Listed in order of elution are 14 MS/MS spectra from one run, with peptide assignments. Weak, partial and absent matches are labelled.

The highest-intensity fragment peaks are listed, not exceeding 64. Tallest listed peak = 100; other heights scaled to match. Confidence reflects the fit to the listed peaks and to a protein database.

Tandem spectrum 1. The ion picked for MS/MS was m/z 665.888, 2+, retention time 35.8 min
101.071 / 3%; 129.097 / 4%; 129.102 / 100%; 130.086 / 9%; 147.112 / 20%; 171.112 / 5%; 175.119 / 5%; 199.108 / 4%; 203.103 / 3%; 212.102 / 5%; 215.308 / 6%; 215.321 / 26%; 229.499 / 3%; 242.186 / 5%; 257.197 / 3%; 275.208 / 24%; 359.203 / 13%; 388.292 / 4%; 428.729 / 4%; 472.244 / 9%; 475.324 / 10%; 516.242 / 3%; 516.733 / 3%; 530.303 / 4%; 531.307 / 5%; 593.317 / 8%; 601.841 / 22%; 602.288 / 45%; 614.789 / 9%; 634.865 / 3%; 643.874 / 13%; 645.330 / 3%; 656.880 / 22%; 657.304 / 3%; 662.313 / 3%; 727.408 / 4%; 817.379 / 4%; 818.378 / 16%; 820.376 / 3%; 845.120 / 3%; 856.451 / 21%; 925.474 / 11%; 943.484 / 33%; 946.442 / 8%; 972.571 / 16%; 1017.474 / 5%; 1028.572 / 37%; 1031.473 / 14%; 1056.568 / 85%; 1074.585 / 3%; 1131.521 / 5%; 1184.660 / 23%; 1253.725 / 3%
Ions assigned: none made
Best candidate: unassigned

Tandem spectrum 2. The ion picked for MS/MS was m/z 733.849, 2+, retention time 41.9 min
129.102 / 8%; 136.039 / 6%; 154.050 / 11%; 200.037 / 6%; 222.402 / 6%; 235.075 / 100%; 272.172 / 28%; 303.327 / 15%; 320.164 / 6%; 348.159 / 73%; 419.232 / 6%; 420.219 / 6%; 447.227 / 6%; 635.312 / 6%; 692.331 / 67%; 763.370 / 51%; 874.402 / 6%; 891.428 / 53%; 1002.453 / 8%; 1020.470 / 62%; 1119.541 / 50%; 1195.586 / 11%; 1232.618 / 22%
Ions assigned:
235.075,b2
320.164,a3
348.159,b3
419.232,a4
420.219,y4
447.227,b4
635.312,y7
692.331,y8
763.370,y9
874.402,y10-NH3
891.428,y10
1002.453,y11-H2O
1020.470,y11
1119.541,y12
1232.618,y13
Best candidate: SM(+15.99)IVEQAGGASSTGR
How sure: 99%

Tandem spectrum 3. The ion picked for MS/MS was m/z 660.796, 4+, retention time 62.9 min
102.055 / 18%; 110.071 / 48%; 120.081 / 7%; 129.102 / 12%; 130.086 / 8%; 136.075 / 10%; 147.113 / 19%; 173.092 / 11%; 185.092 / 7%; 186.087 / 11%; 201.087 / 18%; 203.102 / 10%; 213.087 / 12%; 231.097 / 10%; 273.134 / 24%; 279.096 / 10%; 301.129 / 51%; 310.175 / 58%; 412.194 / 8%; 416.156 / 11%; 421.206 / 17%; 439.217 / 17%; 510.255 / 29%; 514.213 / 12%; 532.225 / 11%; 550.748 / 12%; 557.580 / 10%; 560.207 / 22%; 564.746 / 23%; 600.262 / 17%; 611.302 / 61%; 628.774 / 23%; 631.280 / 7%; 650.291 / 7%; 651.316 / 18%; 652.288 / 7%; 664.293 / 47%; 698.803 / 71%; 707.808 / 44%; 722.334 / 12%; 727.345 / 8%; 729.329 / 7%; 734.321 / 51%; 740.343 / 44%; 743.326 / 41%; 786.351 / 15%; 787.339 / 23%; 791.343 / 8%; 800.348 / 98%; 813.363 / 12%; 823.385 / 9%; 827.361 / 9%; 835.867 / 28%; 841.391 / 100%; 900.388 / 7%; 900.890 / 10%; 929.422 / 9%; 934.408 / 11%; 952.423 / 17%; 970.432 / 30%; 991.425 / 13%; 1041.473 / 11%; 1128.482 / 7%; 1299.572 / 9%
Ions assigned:
102.055,E immonium
110.071,H immonium
120.081,F immonium
129.102,y1-H2O
130.086,y1-NH3
136.075,Y immonium
147.113,y1
173.092,int TA
186.087,int AN
201.087,int AE
203.102,int E(+14.02)S-CO
213.087,int E(+14.02)S-H2O
231.097,int E(+14.02)S
273.134,a2
279.096,int YD
301.129,b2
310.175,y2
416.156,b3
421.206,y3-H2O
439.217,y3
510.255,y4
557.580,b17^3
560.207,b5
564.746,b10^2
600.262,b11^2
611.302,y5
628.774,b12^2
664.293,b13^2
698.803,b14-H2O^2
707.808,b14^2
722.334,y6-H2O
734.321,b15-H2O^2
740.343,y6
743.326,b15^2
787.339,b7
791.343,b16-H2O^2
800.348,b16^2
827.361,b17-NH3^2
835.867,b17^2
934.408,b8
952.423,y8-H2O
970.432,y8
991.425,b9
1041.473,y9
1128.482,b10
Best candidate: HYDSGVQFGHAGASANAE(+14.02)SETAEYK
How sure: 30%
Alternative assignments: HYDSGVQFGHAGASANAESE(+14.02)TAEYK [25%]
The doubt is over which residue is modified.

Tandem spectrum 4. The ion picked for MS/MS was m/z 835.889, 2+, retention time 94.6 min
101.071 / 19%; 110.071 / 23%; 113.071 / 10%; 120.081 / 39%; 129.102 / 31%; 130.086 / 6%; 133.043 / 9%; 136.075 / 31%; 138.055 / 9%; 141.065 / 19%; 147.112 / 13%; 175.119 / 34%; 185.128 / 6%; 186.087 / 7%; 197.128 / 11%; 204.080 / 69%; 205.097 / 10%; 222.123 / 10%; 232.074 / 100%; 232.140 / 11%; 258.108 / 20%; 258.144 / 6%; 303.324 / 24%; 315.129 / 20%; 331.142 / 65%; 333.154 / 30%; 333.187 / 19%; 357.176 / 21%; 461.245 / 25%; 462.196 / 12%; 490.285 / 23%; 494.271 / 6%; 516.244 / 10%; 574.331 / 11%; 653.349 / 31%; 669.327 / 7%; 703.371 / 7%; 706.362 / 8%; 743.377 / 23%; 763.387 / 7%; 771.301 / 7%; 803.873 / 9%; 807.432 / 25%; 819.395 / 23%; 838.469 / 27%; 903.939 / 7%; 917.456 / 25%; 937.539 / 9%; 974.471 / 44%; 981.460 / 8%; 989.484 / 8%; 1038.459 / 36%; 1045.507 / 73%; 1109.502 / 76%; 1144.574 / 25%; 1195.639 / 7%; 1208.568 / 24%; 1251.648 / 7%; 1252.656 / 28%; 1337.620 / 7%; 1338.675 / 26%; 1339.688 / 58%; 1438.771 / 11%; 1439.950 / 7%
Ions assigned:
101.071,Q immonium
120.081,F immonium
175.119,y1
205.097,b2
232.140,y2
333.154,b3
333.187,y3
461.245,y5
462.196,b4
574.331,y6
703.371,y7
974.471,y10-CH4SO
981.460,y9
1038.459,y10
1144.574,y12-CH4SO
1208.568,y12
1337.620,y13
Best candidate: FGQEIGGMM(+15.99)ELGATGR at M+1
How sure: 65%
Alternative assignments: FGQEIGGM(+15.99)MELGATGR at M+1 [30%]
The doubt is over which residue is modified.

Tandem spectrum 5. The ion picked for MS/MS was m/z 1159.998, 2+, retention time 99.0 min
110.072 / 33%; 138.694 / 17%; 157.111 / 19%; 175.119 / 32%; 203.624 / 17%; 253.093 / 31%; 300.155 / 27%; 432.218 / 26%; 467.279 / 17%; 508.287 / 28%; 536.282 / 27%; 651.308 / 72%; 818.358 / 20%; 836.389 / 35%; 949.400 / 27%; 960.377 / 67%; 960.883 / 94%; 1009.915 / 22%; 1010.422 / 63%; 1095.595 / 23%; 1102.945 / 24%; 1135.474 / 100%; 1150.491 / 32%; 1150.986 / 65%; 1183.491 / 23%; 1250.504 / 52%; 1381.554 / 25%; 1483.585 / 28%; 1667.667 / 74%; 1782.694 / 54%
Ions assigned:
110.072,H immonium
175.119,y1
253.093,int HD
300.155,b3
432.218,y3
508.287,a5
536.282,b5
651.308,b6
818.358,y6
836.389,b9
949.400,y7
960.377,y16^2
960.883,y16^2+i
1009.915,y17^2
1010.422,y17^2+i
1102.945,y19^2
1135.474,y8
1150.491,prec-H2O^2
1150.986,prec-NH3^2
1183.491,b12
1250.504,y9
1381.554,y10
1667.667,y14
1782.694,y15
Best candidate: IGEVHDGGATMDWMEQEQER at M+1
How sure: 99%

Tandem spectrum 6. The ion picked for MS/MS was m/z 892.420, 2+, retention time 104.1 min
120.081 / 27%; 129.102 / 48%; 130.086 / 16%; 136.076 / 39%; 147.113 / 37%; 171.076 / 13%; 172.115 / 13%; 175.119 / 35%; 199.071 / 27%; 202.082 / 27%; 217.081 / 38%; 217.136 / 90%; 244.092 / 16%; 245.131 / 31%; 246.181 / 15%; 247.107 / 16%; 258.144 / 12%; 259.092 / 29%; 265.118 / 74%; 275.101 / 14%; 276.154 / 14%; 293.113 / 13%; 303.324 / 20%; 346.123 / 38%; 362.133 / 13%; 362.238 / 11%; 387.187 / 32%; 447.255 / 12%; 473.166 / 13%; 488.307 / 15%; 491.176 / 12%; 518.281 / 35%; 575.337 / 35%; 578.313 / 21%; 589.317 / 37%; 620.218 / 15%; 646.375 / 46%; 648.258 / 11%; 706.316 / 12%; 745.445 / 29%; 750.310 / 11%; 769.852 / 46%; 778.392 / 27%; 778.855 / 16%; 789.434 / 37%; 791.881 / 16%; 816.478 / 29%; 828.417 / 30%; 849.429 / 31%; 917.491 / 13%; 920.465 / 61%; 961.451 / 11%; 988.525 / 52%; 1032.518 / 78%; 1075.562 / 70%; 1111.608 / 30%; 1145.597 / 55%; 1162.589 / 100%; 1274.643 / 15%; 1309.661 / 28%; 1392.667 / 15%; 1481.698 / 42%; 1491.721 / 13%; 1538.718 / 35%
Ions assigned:
129.102,y1-H2O
130.086,y1-NH3
136.076,Y immonium
147.113,y1
258.144,y2-H2O
265.118,a2
275.101,b2-H2O
276.154,y2
293.113,b2
346.123,int SEE
362.133,b3-H2O
387.187,y3-H2O
491.176,b4-H2O
518.281,y4
589.317,y5
620.218,b5-H2O
789.434,y7
917.491,y8
1032.518,y9
1145.597,y10
1274.643,y11
Best candidate: EYSEEIDQSLALEEK at M+1
How sure: 99%

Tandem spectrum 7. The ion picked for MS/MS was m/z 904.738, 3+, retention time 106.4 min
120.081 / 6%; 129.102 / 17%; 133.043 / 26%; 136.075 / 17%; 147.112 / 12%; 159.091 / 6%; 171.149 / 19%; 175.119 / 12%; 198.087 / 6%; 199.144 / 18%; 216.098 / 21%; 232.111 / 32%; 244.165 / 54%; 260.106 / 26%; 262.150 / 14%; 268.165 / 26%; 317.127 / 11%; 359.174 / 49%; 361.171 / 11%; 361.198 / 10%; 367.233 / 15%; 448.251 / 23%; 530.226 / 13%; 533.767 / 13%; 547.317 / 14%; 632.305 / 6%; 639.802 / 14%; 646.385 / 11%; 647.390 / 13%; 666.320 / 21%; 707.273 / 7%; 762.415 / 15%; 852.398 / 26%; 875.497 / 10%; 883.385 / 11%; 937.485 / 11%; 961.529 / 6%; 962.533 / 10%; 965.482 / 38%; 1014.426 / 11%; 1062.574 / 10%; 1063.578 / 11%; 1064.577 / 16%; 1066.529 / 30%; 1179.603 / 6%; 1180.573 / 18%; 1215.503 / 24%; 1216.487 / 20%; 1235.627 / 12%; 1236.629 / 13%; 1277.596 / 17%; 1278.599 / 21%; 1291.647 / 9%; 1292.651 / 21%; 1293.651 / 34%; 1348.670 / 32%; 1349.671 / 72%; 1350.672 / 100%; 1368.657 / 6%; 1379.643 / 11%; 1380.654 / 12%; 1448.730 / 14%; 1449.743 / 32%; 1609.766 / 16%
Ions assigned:
129.102,y1-H2O
136.075,Y immonium
147.112,y1
159.091,W immonium
244.165,y2
533.767,b9^2
632.305,b11-H2O^2
666.320,b6
852.398,b7
883.385,y7
937.485,a8
965.482,b8
1014.426,y8
1066.529,b9
1180.573,b10
1215.503,y11
1368.657,b12
Best candidate: RPPEGEWLTNTSQGGSMDYM(+15.99)DVPK at M+1
How sure: 45%
Alternative assignments: RPPEGEWLTNTSQ(+0.98)GGSMDYM(+15.99)DVPK [40%]
The extra dalton could be deamidation or an isotope peak.

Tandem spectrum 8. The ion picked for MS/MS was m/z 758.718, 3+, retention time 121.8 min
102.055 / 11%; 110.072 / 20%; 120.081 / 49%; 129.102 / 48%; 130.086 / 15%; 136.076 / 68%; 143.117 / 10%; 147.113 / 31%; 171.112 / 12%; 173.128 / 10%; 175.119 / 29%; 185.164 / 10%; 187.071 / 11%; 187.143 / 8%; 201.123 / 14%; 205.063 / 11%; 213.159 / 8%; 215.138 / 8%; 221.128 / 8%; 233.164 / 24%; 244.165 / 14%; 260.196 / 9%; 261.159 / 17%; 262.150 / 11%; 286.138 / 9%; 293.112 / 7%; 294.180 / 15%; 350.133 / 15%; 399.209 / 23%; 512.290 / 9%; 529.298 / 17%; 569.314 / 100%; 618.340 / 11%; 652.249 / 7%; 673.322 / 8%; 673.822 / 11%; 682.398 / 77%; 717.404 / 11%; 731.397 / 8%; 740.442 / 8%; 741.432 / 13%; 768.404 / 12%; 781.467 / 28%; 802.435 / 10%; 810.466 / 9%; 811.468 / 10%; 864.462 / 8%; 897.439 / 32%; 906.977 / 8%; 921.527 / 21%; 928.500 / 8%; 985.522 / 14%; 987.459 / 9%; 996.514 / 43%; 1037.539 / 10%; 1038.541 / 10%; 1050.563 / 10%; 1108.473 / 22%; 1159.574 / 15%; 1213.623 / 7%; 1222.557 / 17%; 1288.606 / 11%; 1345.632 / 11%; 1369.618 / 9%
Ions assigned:
102.055,E immonium
110.072,H immonium
120.081,F immonium
136.076,Y immonium
143.117,int LG-CO
171.112,int LG
175.119,y1
185.164,int LV-CO
187.071,int EG
205.063,int GM(+15.99)
213.159,int LV
233.164,a2
261.159,b2
262.150,y2
293.112,int YE
350.133,int YEG
399.209,y3
512.290,y4
569.314,y5
673.322,b12^2
673.822,b12^2+i
768.404,b7
781.467,y7
897.439,b8
921.527,y9-CH4SO
928.500,y8
985.522,y9
996.514,b9
1050.563,y10-CH4SO
1159.574,b10
1213.623,y11-CH4SO
1288.606,b11
1345.632,b12
Best candidate: LFLGHAEEVYEGM(+15.99)LVGIHSR at M+1
How sure: 98%

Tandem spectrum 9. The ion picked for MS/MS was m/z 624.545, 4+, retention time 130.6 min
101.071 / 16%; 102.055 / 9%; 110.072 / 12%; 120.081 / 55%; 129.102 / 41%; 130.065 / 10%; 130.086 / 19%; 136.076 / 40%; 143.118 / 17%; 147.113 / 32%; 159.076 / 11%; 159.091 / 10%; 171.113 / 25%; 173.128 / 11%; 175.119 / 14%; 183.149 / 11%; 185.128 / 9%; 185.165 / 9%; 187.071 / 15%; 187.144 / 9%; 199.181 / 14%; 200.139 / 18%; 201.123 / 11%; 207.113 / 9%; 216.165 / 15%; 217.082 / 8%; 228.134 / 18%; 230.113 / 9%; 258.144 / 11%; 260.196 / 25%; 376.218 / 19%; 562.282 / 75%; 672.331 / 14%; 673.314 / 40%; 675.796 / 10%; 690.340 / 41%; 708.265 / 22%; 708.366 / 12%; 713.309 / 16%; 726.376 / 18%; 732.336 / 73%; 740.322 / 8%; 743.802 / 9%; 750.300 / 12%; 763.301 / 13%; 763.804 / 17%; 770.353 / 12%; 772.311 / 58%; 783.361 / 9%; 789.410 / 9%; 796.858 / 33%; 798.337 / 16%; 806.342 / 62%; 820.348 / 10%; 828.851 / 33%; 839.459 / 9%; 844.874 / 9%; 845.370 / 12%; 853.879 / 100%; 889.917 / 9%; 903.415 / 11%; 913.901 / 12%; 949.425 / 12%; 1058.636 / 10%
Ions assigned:
101.071,Q immonium
102.055,E immonium
129.102,y1-H2O
130.086,y1-NH3
143.118,a2
147.113,y1
171.113,b2
230.113,int GAT
258.144,y2-NH3
376.218,y3
562.282,y5
672.331,y6-H2O
673.314,y6-NH3
690.340,y6
708.366,b8-H2O
726.376,b8
743.802,y13^2
763.301,y14-H2O^2
763.804,y14-NH3^2
772.311,y14^2
789.410,y7
828.851,y15^2
839.459,b9
913.901,y17^2
949.425,y18^2
Best candidate: LGQGELAGILGATEDENVQGETQK plus a calcium ion in place of two protons (+37.947 Da), site not determined
How sure: 90%

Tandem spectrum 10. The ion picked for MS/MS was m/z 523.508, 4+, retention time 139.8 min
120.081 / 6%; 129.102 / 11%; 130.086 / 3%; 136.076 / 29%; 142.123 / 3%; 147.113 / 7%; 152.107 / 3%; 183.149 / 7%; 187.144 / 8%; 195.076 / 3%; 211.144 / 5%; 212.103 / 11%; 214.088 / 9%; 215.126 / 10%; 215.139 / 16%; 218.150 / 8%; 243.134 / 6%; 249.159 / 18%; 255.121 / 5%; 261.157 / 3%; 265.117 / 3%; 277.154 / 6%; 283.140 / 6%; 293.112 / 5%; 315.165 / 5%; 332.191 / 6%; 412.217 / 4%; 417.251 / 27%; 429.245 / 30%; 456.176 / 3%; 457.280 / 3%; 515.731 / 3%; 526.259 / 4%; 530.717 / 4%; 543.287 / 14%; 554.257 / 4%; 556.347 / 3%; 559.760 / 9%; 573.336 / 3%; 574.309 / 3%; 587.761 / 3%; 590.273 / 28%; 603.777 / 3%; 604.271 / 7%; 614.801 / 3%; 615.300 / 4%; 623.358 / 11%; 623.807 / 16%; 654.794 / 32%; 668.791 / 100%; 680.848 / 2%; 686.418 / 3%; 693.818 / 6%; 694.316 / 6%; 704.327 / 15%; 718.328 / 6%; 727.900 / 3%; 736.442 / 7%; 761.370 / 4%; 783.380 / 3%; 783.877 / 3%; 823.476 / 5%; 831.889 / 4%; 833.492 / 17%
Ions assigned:
129.102,y1-H2O
130.086,y1-NH3
136.076,Y immonium
147.113,y1
212.103,int GGP
215.126,y4^2
218.150,y2
249.159,a2
277.154,b2
283.140,int PNA
315.165,y3-NH3
332.191,y3
429.245,y4
456.176,int YEY
526.259,y5-NH3
543.287,y5
614.801,y12-H2O^2
615.300,y12-NH3^2
623.807,y12^2
704.327,int PIE(+37.95)VIN
Best candidate: YIYEYLGGPIEVINPNAK + a calcium ion in place of two protons (+37.947 Da) (site open)
How sure: 40%

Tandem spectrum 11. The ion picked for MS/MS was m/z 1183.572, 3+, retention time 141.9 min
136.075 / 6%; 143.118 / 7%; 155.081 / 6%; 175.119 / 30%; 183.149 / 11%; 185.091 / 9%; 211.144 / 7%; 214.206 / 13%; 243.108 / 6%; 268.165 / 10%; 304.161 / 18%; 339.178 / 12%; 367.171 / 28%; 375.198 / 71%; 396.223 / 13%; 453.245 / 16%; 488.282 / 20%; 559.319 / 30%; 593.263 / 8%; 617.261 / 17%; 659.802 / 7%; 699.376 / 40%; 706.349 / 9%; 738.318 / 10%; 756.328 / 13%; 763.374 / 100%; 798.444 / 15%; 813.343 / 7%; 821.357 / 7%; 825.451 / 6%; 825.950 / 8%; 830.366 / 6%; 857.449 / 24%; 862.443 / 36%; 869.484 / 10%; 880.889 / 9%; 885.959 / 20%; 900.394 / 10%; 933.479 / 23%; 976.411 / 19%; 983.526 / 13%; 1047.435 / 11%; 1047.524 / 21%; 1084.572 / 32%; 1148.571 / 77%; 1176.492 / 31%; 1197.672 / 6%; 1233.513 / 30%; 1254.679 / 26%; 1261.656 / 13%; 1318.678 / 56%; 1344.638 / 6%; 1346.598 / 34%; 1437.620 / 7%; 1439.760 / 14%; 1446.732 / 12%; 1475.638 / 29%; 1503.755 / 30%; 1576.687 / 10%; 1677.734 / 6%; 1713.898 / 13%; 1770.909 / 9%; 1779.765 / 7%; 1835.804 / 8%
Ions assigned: none made
Best candidate: no peptide assigned

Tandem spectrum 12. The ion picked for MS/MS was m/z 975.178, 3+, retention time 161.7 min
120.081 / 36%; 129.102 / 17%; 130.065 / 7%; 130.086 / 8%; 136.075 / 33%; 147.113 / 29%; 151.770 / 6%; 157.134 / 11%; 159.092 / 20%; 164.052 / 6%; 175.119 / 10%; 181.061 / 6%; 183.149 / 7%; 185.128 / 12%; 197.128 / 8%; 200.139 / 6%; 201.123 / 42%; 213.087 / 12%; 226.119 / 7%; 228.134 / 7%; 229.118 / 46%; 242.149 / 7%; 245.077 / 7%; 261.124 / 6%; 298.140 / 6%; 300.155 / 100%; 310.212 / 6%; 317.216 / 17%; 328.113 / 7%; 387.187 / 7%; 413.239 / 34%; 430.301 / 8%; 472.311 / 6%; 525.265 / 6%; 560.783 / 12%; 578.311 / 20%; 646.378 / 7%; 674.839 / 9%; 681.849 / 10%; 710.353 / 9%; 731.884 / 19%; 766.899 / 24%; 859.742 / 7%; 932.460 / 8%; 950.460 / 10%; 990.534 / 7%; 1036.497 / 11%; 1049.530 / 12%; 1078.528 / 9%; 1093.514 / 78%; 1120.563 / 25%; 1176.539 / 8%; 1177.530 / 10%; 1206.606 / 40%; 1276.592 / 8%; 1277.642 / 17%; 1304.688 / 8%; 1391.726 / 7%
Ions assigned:
129.102,y1-H2O
130.086,y1-NH3
147.113,y1
157.134,int IA-CO
185.128,int IA
197.128,int PV
201.123,a2
226.119,int PQ
229.118,b2
242.149,int ALG
300.155,b3
310.212,int LPV
317.216,y3
387.187,int SEIG
413.239,b4
430.301,y4
578.311,int PVLHM
646.378,y6
681.849,b12^2
766.899,b14^2
990.534,b9
1036.497,y9
1093.514,y10
1206.606,y11
1277.642,y12
Best candidate: DIALPVLHMPQM(+15.99)VALALGC(+57.02)TESEIGLK at M+1
How sure: 85%
Alternative assignments: DIALPVLHM(+15.99)PQMVALALGC(+57.02)TESEIGLK at M+1 [10%]
The doubt is over which residue is modified.

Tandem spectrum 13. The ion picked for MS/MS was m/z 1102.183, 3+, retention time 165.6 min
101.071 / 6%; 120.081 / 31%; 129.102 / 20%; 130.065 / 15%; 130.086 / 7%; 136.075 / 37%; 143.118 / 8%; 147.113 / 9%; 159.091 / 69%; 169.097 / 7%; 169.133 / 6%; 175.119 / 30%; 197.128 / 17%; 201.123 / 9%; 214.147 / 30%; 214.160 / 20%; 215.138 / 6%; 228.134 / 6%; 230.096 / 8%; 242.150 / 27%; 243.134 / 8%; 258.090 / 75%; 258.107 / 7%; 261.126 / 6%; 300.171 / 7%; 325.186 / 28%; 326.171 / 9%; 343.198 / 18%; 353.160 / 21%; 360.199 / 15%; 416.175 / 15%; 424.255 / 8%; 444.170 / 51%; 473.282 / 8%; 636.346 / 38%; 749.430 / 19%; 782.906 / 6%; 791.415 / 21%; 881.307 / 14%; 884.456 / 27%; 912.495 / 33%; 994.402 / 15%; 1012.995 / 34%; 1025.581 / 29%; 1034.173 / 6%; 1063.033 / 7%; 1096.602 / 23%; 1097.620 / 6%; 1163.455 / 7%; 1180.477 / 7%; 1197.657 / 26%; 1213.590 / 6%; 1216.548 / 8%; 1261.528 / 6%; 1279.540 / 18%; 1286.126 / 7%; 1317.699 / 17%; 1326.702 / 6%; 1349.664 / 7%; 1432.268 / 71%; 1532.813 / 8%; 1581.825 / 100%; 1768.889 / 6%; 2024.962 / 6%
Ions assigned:
136.075,Y immonium
159.091,W immonium
169.133,int VP-CO
175.119,y1
197.128,int VP
230.096,int PC(+57.02)-CO
258.090,int PC(+57.02)
300.171,int LW
360.199,y3
444.170,int PC(+57.02)W
473.282,y4
636.346,y5
749.430,y6
782.906,y14-NH3^2
791.415,y14^2
881.307,b9
884.456,y15^2
912.495,y7
994.402,b10
1012.995,y17^2
1025.581,y8
1096.602,y9
1163.455,b11-NH3
1180.477,b11
1197.657,y10
1261.528,b12-H2O
1279.540,b12
1326.702,y11
1581.825,y14
2024.962,y17
Best candidate: MSNSAGM(+15.99)ADLWVPC(+57.02)WPGTETALYLYLANR at M+1
How sure: 70%
Alternative assignments: M(+15.99)SNSAGMADLWVPC(+57.02)WPGTETALYLYLANR at M+1 [25%]
The doubt is over which residue is modified.

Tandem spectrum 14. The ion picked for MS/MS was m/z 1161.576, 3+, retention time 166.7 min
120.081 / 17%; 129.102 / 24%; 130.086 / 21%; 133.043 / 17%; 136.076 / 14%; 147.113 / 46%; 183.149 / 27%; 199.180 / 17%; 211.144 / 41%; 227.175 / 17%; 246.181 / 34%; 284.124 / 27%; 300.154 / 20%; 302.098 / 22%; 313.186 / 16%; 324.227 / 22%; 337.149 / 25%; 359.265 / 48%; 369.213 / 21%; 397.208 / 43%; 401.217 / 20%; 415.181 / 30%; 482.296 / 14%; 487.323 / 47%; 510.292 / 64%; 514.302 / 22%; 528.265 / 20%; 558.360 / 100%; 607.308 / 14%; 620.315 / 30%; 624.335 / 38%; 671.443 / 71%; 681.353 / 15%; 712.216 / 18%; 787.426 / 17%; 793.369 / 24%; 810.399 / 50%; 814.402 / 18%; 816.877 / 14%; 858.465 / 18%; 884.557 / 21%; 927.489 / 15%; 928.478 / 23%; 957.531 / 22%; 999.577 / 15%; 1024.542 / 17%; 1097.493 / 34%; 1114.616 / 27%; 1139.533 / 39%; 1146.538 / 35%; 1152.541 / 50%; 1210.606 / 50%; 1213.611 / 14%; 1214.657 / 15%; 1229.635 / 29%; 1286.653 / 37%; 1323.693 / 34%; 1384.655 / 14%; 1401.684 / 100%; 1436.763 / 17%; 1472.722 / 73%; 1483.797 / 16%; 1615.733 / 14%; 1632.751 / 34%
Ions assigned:
120.081,F immonium
129.102,y1-H2O
130.086,y1-NH3
133.043,C(cam) immonium
147.113,y1
246.181,y2
284.124,b3
300.154,int LAD
302.098,int ADD
313.186,int LAQ
324.227,int PLI
369.213,a4
397.208,b4
401.217,int PFGV
415.181,int LADD
482.296,a5
510.292,b5
514.302,int PFGVI
624.335,int PLIGNE
681.353,b7
793.369,b8-NH3
810.399,b8
1210.606,b12
1323.693,b13
1401.684,y26^2
1436.763,b14
Best candidate: GEPLIGNEPFGVILADDLC(+57.02)VNGNADNVLAQMVK
How sure: 90%

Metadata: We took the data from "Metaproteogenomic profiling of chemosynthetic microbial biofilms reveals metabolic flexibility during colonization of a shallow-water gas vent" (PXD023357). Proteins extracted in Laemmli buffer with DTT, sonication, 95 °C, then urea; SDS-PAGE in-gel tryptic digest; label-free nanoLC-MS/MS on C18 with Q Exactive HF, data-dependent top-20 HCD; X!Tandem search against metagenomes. The sample: organism: microbial mat metagenome (Epsilon- and Gammaproteobacteria); material: filamentous microbial biofilm; setting: shallow-water marine gas vent, about 3 m depth; extract: total protein, Laemmli buffer and urea, in-gel trypsin digest; method: label-free nanoLC-MS/MS, C18, Q Exactive HF, data-dependent acquisition. The peptides result from digestion with trypsin.